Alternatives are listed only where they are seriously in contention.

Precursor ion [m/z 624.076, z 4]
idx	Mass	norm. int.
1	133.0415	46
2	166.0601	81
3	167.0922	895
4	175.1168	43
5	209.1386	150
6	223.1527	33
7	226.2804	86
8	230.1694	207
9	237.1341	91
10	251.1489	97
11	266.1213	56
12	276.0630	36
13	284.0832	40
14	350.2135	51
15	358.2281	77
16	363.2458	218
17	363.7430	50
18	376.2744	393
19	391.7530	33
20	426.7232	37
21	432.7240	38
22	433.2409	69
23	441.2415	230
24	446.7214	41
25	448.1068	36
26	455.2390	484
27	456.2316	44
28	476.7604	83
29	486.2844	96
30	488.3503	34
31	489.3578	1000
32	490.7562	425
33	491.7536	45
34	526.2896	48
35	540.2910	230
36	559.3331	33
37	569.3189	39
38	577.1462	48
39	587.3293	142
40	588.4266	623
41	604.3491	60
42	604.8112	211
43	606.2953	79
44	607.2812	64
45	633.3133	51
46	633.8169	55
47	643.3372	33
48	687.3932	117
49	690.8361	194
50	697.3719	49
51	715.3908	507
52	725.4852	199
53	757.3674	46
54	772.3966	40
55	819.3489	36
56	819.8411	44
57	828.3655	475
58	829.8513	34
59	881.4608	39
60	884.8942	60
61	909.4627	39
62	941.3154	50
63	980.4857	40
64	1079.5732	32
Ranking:
1) (+229.16)-QQTQH(+57.02)AVEGDC(+57.02)DIHVLK(+229.16) 90%
Backbone bonds with an ion: 14 of 16 | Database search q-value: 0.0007 | Protein: Alpha-2-HS-glycoprotein (AHSG, P12763) | Protein positions: 104-120 | Species: Bos taurus | Residues whose order the peaks leave open: G9-D10, C11-D12
Labelled peaks: 376.2744: y1, 489.3578: y2, 588.4266: y3, 725.4852: y4, 363.2458: y4(2+), 643.3372: y9(2+), 358.2281: b1, 486.2844: b2, 587.3293: b3, 715.3908: b4, 909.4627: b5, 455.2390: b5(2+), 490.7562: b6(2+), 1079.5732: b7, 540.2910: b7(2+), 604.8112: b8(2+), 690.8361: b10(2+), 828.3655: b12(2+), 569.3189: b3-H2O, 446.7214: b5-NH3(2+), 559.3331: a3, 687.3932: a4, 209.1386: internal-HV-CO, 223.1527: internal-IH-CO, 237.1341: internal-HV, 251.1489: internal-IH, 266.1213: internal-H(+57.02)A, 276.0630: internal-DC(+57.02), 133.0415: imm. C(cam), 230.1694: intact tag

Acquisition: This one is from Homo sapiens. Conditions of this sample: strain: SaOS-2; material: osteosarcoma cells; tmt mix: MST4 overexpression and empty vector control, three replicates each. The protein sample was treated with trypsin for digestion. Acquired on Orbitrap Fusion with HCD.